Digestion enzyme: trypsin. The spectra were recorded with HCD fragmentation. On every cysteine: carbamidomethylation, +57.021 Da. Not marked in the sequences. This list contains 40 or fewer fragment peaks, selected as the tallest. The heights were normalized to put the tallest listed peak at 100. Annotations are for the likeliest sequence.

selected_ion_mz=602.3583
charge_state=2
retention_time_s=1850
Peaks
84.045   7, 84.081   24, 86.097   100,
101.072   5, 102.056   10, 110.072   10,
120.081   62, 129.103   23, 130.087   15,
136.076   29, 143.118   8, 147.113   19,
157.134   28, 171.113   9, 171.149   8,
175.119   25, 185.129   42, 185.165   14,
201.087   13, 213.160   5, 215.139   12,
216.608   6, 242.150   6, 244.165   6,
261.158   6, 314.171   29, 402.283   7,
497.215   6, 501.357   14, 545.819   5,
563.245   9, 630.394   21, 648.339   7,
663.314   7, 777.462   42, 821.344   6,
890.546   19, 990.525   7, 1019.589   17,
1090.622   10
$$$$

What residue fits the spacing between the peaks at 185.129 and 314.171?
The gap equals 129.042 and corresponds to glutamate (E), which has a residue mass of 129.043.

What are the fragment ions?
y1 +R at 175.119; y3 +VK at 402.283; y5 +EV at 630.394; y6 +F at 777.462; y7 +L at 890.546; y8 +E at 1019.589; y9 +A at 1090.622; y9^2 at 545.819; b2 +IA at 185.129; b3 +E at 314.171; a2 at 157.134; internal AE at 201.087; internal LF at 261.158; E-H2O immonium at 84.045; K-NH3 immonium at 84.081; L/I immonium at 86.097; E immonium at 102.056; F immonium at 120.081

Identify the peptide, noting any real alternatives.
IAELFEVVKR
How sure: 99%